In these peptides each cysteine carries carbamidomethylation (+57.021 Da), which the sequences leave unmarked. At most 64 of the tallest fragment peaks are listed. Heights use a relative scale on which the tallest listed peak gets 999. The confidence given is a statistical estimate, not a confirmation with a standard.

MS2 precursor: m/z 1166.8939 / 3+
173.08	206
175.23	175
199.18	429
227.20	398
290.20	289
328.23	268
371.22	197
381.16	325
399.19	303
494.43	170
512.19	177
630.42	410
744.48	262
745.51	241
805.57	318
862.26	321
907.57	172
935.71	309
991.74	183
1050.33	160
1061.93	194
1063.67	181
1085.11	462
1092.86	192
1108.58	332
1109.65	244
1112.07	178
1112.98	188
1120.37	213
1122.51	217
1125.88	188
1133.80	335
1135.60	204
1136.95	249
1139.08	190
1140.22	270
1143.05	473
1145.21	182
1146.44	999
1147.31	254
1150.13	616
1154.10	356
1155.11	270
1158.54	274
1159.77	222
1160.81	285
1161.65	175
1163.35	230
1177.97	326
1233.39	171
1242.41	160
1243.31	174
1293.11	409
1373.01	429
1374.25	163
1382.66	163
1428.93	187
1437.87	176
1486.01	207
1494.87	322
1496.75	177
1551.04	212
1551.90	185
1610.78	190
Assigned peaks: 199.18 a2, 1373.01 y22(2+), 630.42 y5, 1293.11 y21(2+), 227.20 b2, 1108.58 y9, 1177.97 y19(2+), 862.26 y14(2+) or y21(3+), 805.57 y13(2+), 935.71 y15(2+), 399.19 b4, 290.20 y2, 328.23 b3, 744.48 y6, 1109.65 y9 iso1, 1551.04 y25(2+), 1496.75 y12, 175.23 y1, 907.57 y7, 494.43 b5-18, 1242.41 y20(2+)
Match: LLTALNECTEWGQIFILDCLSNYNPKDDR (prob. 99%)
Modified residues: only the fixed ones | Elemental formula: C153H236N40O50S2 | Calculated mass: 3497.6595 Da | Precursor mass error: +0.1 ppm | Intensity explained: 36% | Bonds covered: 16 of 28 | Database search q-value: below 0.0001 | From protein: AP-2 complex subunit beta (Ap2b1, Q9DBG3) | Position in protein: 207-235 | Precursor neutral mass: 3497.660 Da | Order taken from the database: L5-E7, W11-I14, F15-I16, D18-L20, S21-N22, P25-D27

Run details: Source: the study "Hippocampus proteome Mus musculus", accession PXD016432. Sample organism: Mus musculus. Enzyme used for proteolysis: trypsin. The peptide ions were fragmented by HCD; the mass spectrometer was Orbitrap Fusion ETD. Fragment masses are of low resolution, good to about 0.5 m/z.